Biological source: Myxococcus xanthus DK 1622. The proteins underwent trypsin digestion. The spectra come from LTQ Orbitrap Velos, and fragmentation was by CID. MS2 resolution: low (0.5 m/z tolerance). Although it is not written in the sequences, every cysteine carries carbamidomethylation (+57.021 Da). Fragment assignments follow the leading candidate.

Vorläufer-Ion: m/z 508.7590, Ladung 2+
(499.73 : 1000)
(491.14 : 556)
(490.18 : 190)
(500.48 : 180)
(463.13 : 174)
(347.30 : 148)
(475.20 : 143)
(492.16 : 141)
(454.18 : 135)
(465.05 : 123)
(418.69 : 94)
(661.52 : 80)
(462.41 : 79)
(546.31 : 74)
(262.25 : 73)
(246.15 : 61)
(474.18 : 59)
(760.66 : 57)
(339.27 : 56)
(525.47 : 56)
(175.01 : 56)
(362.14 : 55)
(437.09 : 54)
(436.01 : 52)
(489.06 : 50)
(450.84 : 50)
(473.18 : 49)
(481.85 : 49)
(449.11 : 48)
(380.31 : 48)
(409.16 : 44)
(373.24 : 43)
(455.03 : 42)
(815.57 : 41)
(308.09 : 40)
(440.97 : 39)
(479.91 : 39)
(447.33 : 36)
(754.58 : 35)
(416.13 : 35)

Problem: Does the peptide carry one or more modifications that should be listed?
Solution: The answer is no.

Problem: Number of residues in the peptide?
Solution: It contains 10 residues.

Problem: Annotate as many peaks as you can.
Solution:
175.01,y1
246.15,y2
339.27,b3-NH3
347.30,y3
454.18,b4-NH3
455.03,b4-NH3 iso1
475.20,y5
499.73,prec-H2O++
546.31,y6
661.52,y7

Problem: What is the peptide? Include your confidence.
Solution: QQVDAGATAR (0.99)